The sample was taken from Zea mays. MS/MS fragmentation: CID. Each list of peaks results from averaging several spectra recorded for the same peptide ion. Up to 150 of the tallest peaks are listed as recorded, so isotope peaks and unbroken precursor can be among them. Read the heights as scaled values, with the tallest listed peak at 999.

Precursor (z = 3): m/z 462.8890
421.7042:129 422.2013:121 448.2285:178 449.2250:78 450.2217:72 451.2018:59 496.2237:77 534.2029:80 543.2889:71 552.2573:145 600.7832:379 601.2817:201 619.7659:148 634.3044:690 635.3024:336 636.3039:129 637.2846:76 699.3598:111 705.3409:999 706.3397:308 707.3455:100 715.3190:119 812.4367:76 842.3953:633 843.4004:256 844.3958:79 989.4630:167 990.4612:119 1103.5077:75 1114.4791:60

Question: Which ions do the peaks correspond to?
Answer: 448.2285 is y3 | 634.3044 is y4 | 705.3409 is y5 | 842.3953 is y6 | 421.7042 is y6^2 | 989.4630 is y7 | 1103.5077 is y8 | 552.2573 is y8^2 | 600.7832 is y9^2 | 496.2237 is PNFH internal | 422.2013 is y6^2 13C | 449.2250 is y3 13C | 601.2817 is y9^2 13C | 635.3024 is y4 13C | 636.3039 is y4 13C2 | 706.3397 is y5 13C | 707.3455 is y5 13C2 | 843.4004 is y6 13C | 844.3958 is y6 13C2 | 990.4612 is y7 13C

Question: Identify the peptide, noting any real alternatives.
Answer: WPNFHAWC[Carbamidomethyl]LR
Probability: 0.99
Next best: n/a